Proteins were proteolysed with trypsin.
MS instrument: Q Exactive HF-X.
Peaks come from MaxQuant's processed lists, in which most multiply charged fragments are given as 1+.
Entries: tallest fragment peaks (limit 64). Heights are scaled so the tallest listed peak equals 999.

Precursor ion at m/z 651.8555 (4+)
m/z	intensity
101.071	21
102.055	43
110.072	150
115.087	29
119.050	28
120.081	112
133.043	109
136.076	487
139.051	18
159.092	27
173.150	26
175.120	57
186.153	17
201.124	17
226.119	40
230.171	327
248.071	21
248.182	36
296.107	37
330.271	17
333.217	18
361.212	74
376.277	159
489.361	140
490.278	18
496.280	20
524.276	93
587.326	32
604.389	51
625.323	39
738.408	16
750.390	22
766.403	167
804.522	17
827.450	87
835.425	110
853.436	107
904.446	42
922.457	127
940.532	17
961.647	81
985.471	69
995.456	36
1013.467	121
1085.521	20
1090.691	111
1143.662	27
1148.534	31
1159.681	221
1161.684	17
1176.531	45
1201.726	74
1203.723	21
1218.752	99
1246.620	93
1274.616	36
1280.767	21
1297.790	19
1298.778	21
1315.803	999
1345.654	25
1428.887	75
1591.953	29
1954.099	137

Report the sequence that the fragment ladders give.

The precursor ion at m/z 651.8555 carries charge 4+, so its neutral mass is 2603.393 Da.

With water plus a proton (19.018) as the starting point, the y ladder from the C-terminus reads:
y1 376.277: +357.259 = K(+229.16)
y2 489.361: +113.084 = L/I
y3 604.389: +115.028 = D
y4 961.647: +357.258 = K(+229.16)
y5 1090.691: +129.044 = E
y6 1218.752: +128.061 = Q
y7 1315.803: +97.051 = P
y8 1428.887: +113.084 = L/I
y9 1591.953: +163.066 = Y
Spacing between the final y ion and MH+: 1012.45 = an unread stretch

Beginning at a proton (1.007), read the b ions from the N-terminus:
b1 361.212: +360.205 = M with the terminal +229.16
b2 524.276: +163.064 = Y
b4 766.403: +242.127 = tentatively E + L/I, order unknown
b5 853.436: +87.033 = S
b6 1013.467: +160.031 = C(+57.02)
b7 1176.531: +163.064 = Y

That gives (+229.16)-MY{242.127}SC(+57.02)YLPQEK(+229.16)DLK(+229.16); these steps do not settle the rest. Mass does not tell L from I, so L stands for either.

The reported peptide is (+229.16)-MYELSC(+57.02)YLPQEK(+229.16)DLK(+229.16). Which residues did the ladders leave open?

242.127 Da is EL, whose residues add up to 242.127.
Calculated mass 2603.395 Da; observed 2603.393 Da.

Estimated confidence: high
Ion assignments:
mz,ion
376.277,y1
489.361,y2
604.389,y3
961.647,y4
1090.691,y5
1218.752,y6
1315.803,y7
1428.887,y8
1591.953,y9
361.212,b1
524.276,b2
766.403,b4
853.436,b5
1013.467,b6
1176.531,b7
1201.726,y6-NH3
1297.790,y7-H2O
1298.778,y7-NH3
835.425,b5-H2O
995.456,b6-H2O
333.217,a1
496.280,a2
625.323,a3
738.408,a4
985.471,a6
1148.534,a7
201.124,internal-LS
226.119,internal-PQ
248.071,internal-SC(+57.02)
827.450,internal-PQEK(+229.16)D
940.532,internal-PQEK(+229.16)DL
101.071,imm(Q)
102.055,imm(E)
133.043,imm(C(cam))
136.076,imm(Y)
230.171,whole tag